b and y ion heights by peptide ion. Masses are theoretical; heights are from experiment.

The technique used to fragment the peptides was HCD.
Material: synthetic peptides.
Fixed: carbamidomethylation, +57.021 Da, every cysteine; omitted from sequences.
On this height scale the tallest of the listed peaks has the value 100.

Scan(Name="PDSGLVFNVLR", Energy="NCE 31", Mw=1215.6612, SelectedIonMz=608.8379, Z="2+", peak_list=[(175.119, 33, "y1"), (213.087, 100, "b2"), (288.203, 15, "y2"), (300.119, 37, "b3"), (357.140, 25, "b4"), (374.229, 1, "y6²⁺"), (387.271, 7, "y3"), (430.771, 1, "y7²⁺"), (470.225, 29, "b5"), (501.314, 19, "y4"), (560.311, 1, "y10²⁺"), (569.293, 11, "b6"), (648.383, 98, "y5"), (716.361, 2, "b7"), (747.451, 100, "y6"), (830.404, 1, "b8"), (860.535, 24, "y7"), (917.557, 36, "y8"), (929.473, 2, "b9"), (1004.589, 97, "y9"), (1042.557, 1, "b10"), (1119.616, 75, "y10")])

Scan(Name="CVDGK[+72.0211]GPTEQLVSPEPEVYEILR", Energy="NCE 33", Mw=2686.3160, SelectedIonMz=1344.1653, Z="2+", peak_list=[(175.119, 16, "y1"), (401.287, 10, "y3"), (432.155, 11, "b4"), (693.393, 14, "y5"), (792.461, 8, "y6"), (1018.557, 47, "y8"), (1244.652, 72, "y10"), (1331.684, 100, "y11"), (1430.753, 40, "y12"), (1543.837, 21, "y13"), (1671.895, 13, "y14")])

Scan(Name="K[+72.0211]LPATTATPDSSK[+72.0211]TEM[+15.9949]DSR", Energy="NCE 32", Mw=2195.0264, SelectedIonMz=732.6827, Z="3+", peak_list=[(175.119, 100, "y1"), (262.151, 61, "y2"), (314.207, 60, "b2"), (327.132, 23, "y5²⁺"), (377.178, 38, "y3"), (378.219, 12, "b7²⁺"), (482.297, 5, "b4"), (521.229, 7, "y8²⁺"), (524.213, 63, "y4"), (583.345, 22, "b5"), (653.256, 27, "y5"), (670.785, 63, "y11²⁺"), (684.393, 9, "b6"), (721.309, 26, "y12²⁺"), (754.304, 51, "y6"), (755.430, 17, "b7"), (954.420, 28, "y7"), (998.462, 12, "y18²⁺"), (1011.465, 11, "b18²⁺"), (1041.452, 14, "y8"), (1128.484, 12, "y9"), (1155.589, 6, "b11"), (1243.511, 21, "y10"), (1340.563, 30, "y11"), (1441.611, 6, "y12"), (1714.744, 6, "y15")])

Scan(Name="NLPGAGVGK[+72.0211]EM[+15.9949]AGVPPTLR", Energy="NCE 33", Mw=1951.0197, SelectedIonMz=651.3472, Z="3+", peak_list=[(175.119, 100, "y1"), (228.134, 18, "b2"), (288.203, 11, "y2"), (325.187, 20, "b3"), (382.208, 10, "b4"), (433.740, 14, "b9²⁺"), (479.263, 16, "y9²⁺"), (666.357, 55, "b8"), (782.395, 13, "b16²⁺"), (785.917, 7, "y15²⁺"), (866.473, 19, "b9")])

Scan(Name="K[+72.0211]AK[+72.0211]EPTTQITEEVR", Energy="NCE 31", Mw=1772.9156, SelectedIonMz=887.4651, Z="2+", peak_list=[(175.119, 16, "y1"), (272.160, 23, "b2"), (274.187, 4, "y2"), (472.277, 71, "b3"), (587.309, 5, "y10²⁺"), (601.319, 25, "b4"), (633.320, 17, "y5"), (686.354, 1, "b11²⁺"), (746.404, 5, "y6"), (787.407, 2, "y13²⁺"), (874.463, 3, "y7"), (975.511, 4, "y8"), (1028.526, 5, "b8"), (1076.558, 8, "y9"), (1173.611, 100, "y10"), (1242.658, 1, "b10"), (1302.654, 19, "y11"), (1502.770, 12, "y12"), (1573.807, 2, "y13")])

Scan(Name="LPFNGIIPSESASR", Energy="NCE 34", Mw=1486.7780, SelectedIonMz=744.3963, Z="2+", peak_list=[(175.119, 64, "y1"), (211.144, 20, "b2"), (262.151, 5, "y2"), (333.188, 3, "y3"), (358.213, 3, "b3"), (367.177, 3, "y7²⁺"), (420.220, 9, "y4"), (472.255, 6, "b4"), (480.261, 7, "y9²⁺"), (529.277, 18, "b5"), (549.263, 3, "y5"), (636.295, 4, "y6"), (642.361, 9, "b6"), (687.854, 5, "y13²⁺"), (733.348, 100, "y7"), (755.445, 3, "b7"), (846.432, 46, "y8"), (959.516, 14, "y9"), (1016.537, 30, "y10"), (1130.580, 37, "y11"), (1277.648, 30, "y12")])

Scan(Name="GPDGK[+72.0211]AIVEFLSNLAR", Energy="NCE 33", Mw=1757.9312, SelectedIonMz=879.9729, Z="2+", peak_list=[(155.081, 9, "b2"), (175.119, 24, "y1"), (246.156, 6, "y2"), (270.108, 20, "b3"), (327.130, 12, "b4"), (473.283, 4, "y4"), (527.246, 15, "b5"), (560.315, 14, "y5"), (598.283, 19, "b6"), (673.399, 13, "y6"), (711.367, 7, "b7"), (810.436, 4, "b8"), (820.468, 32, "y7"), (851.462, 4, "y15²⁺"), (949.510, 58, "y8"), (1048.579, 100, "y9"), (1161.663, 73, "y10"), (1232.700, 100, "y11"), (1432.816, 8, "y12"), (1489.837, 11, "y13"), (1604.864, 12, "y14")])